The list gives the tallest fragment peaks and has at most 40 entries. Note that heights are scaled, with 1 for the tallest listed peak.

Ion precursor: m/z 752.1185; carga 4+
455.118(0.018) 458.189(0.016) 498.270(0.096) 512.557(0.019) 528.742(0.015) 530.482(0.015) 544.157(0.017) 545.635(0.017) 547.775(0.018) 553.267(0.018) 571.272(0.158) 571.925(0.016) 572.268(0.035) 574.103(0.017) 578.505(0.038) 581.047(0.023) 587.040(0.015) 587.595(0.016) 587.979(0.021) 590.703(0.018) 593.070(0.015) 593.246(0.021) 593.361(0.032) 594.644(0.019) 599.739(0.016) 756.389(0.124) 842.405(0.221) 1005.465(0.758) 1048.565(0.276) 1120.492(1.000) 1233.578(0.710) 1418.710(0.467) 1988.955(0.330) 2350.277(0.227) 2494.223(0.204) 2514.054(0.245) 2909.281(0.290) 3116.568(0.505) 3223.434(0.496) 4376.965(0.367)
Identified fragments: y4 (498.270), y7 (842.405), y8 (1005.465), y9 (1120.492), y10 (1233.578), y17 (1988.955), int DLND (458.189), int PKTED (571.272)
Best candidate: ITTMDLNDIPKTEDGKIDYTQDFFGK (confidence 90%)
Molecular formula: C133H205N31O46S | Intensity explained: 47% | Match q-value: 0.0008 | Protein match: Asparagine--tRNA ligase (asnC, Q185B5) | Protein positions: 178-203 | Species: Clostridioides difficile

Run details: Species: Clostridioides difficile 630. Experimental condition: strain: 630; method: 15N metabolic labelling; ZIC-HILIC fractionation; nanoLC FT-ICR MS/MS. The protease here was trypsin.